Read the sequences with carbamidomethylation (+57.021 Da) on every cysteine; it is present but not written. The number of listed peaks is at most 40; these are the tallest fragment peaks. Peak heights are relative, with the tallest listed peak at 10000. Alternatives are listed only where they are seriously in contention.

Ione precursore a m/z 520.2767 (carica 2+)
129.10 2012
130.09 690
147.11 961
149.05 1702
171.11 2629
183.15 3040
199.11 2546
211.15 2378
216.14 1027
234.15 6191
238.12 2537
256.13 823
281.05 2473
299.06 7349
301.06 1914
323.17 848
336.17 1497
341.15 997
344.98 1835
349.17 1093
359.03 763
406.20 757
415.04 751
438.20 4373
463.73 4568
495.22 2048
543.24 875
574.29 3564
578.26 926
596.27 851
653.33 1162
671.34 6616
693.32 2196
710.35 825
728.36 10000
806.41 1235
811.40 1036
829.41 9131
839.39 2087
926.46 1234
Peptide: LPTGPPQDSK
Conf.: 99%
Mods: none | Formula: C45H74N12O16 | Intensity explained: 74% | Backbone bonds with an ion: 8 of 9
Explained peaks:
129.10 2012 "y1-H2O"
130.09 690 "y1-NH3"
147.11 961 "y1"
149.05 1702 "n/a"
171.11 2629 "internal-PT-CO"
183.15 3040 "a2"
199.11 2546 "internal-PT"
211.15 2378 "b2"
216.14 1027 "y2-H2O"
234.15 6191 "y2"
238.12 2537 "internal-PTG-H2O"
256.13 823 "internal-PTG"
281.05 2473 "n/a"
299.06 7349 "n/a"
301.06 1914 "n/a"
323.17 848 "internal-PPQ"
336.17 1497 "y6²⁺"
341.15 997 "internal-PQD"
344.98 1835 "n/a"
349.17 1093 "y3"
359.03 763 "n/a"
406.20 757 "y8-H2O²⁺"
415.04 751 "n/a"
438.20 4373 "internal-PPQD"
463.73 4568 "y9²⁺"
495.22 2048 "n/a"
543.24 875 "n/a"
574.29 3564 "y5"
578.26 926 "n/a"
596.27 851 "n/a"
653.33 1162 "y6-H2O"
671.34 6616 "y6"
693.32 2196 "n/a"
710.35 825 "y7-H2O"
728.36 10000 "y7"
806.41 1235 "b8"
811.40 1036 "y8-H2O"
829.41 9131 "y8"
839.39 2087 "n/a"
926.46 1234 "y9"

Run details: Taxonomy: Homo sapiens. Protease for the digest: trypsin. Fragmentation method: HCD.